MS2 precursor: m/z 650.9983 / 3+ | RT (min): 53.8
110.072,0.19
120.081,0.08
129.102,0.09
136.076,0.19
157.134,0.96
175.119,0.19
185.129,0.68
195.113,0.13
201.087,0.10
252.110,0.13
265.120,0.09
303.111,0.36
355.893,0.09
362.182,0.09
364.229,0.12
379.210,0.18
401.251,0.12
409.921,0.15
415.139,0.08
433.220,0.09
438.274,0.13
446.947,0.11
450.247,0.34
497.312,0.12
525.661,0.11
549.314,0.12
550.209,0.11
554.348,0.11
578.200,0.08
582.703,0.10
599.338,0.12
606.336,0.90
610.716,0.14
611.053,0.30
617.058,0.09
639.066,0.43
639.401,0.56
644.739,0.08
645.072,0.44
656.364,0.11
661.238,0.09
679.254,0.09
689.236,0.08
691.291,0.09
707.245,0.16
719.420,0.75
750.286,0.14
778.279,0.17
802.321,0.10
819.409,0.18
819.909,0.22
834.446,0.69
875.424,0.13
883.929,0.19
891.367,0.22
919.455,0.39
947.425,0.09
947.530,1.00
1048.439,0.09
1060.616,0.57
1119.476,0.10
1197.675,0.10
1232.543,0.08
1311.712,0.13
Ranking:
1. IAEYM(+31.99)NHLIDIGVAGFR (prob. 85%)
2. none of these (prob. 15%)
Modifications: dioxidation on M5; Mass error: +3.1 ppm; Matched intensity: 64%; Measured neutral mass: 1949.973 Da; Order not shown by the fragments: Y4-M5, G15-F16
Annotation: 175.119 (y1); 379.210 (y3); 450.247 (y4); 549.314 (y5); 606.336 (y6); 719.420 (y7); 834.446 (y8); 947.530 (y9); 1060.616 (y10); 1197.675 (y11); 599.338 (y11^2); 1311.712 (y12); 656.364 (y12^2); 819.409 (y14^2); 883.929 (y15^2); 919.455 (y16^2); 185.129 (b2); 891.367 (b7); 362.182 (y3-17); 433.220 (y4-17); 875.424 (y15-17^2); 157.134 (a2); 201.087 (internal AE); 252.110 (internal NH); 415.139 (internal M(+31.99)NH); 578.200 (internal YM(+31.99)NH); 110.072 (immonium H); 120.081 (immonium F); 136.076 (immonium Y); 819.909 (y14^2 M+1)

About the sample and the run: Organism(s): Homo sapiens. Sample conditions: material: buccal epithelial cells; clinical group: schizophrenia. The protein sample was treated with trypsin for digestion. Acquisition details: instrument Q Exactive HF-X, fragmentation HCD.